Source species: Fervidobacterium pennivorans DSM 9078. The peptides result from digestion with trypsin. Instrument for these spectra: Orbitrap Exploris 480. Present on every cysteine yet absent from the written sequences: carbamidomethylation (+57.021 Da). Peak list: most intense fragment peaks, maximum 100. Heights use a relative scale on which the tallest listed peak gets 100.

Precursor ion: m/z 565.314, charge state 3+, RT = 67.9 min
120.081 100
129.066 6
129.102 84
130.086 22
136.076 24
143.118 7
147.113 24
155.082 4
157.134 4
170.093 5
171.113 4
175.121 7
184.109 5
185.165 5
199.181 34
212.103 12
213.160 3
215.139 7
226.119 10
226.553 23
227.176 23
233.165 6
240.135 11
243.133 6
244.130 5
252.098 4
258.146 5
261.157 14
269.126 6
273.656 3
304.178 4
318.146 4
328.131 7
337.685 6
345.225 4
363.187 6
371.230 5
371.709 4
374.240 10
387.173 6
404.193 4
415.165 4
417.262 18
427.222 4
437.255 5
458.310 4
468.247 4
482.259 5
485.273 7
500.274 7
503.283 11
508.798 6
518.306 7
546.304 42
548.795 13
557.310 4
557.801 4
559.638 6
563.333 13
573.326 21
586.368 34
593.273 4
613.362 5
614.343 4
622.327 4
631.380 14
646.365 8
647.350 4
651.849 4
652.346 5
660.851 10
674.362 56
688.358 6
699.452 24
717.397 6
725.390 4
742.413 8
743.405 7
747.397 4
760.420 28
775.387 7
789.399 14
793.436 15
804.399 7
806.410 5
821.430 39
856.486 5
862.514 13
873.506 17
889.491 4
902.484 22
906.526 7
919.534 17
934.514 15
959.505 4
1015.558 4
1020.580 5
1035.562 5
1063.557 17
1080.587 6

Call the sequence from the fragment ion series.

Given a precursor m/z of 565.314 and a charge of 3+, the neutral mass equals 1692.920 Da.

y ions, from the C-terminus, starting at water plus a proton (19.018):
y1 147.113: +128.095 = K
y2 261.157: +114.044 = N
y3 374.240: +113.083 = L/I
y4 503.283: +129.043 = E
y5 631.380: +128.097 = K
y6 760.420: +129.040 = E
y7 873.506: +113.086 = L/I
y8 1020.580: +147.074 = F
Interval from the last y ion to the full peptide (MH+): 673.35 = a gap that this step does not resolve

b ladder as read from the N-terminus, with a proton (1.007) as the base:
b2 304.178: +303.171 = possibly F + R
b3 417.262: +113.084 = L/I
b4 546.304: +129.042 = E
b5 674.362: +128.058 = Q
b6 821.430: +147.068 = F
b7 934.514: +113.084 = L/I
b8 1063.557: +129.043 = E

Putting the steps together: [gap 303.171]LEQFLEKELNK. This is not a full sequence. L stands for leucine or isoleucine, which have the same mass.

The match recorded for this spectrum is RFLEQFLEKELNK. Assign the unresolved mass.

- RF: calculated 303.170, observed 303.171
Whole peptide: calculated 1692.920 Da, measured 1692.920.

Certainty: secure
Assigned peaks: 120.081 -> immonium F; 129.102 -> y1-H2O; 674.362 -> b5; 546.304 -> b4; 821.430 -> b6; 760.420 -> y6; 147.113 -> y1; 130.086 -> y1-NH3; 417.262 -> b3; 873.506 -> y7; 1063.557 -> b8; 793.436 -> a6; 934.514 -> b7; 261.157 -> y2; 631.380 -> y5; 240.135 -> internal EK-H2O; 503.283 -> y4; 660.851 -> b10²⁺; 374.240 -> y3; 742.413 -> y6-H2O; 646.365 -> a5; 804.399 -> b6-NH3; 500.274 -> internal LEKE; 518.306 -> a4; 906.526 -> a7; 485.273 -> y4-H2O; 215.139 -> internal LE-CO; 559.638 -> parent-NH3³⁺; 717.397 -> b11²⁺; 337.685 -> b5²⁺; 243.133 -> internal LE; 437.255 -> y7²⁺; 613.362 -> y5-H2O; 1020.580 -> y8; 856.486 -> y7-NH3; 371.230 -> internal LEK; 652.346 -> b10-H2O²⁺ isotope; 258.146 -> internal EK; 1035.562 -> a8; 244.130 -> y2-NH3; 304.178 -> b2; 651.849 -> b10-H2O²⁺; 371.709 -> y6-H2O²⁺; 273.656 -> b4²⁺
Probable second peptide in the scan: LLLTDPITDK, 2+, precursor 564.83. Ions: 227.176 -> b2; 363.187 -> y3; 573.326 -> y5; 789.399 -> y7; 902.484 -> y8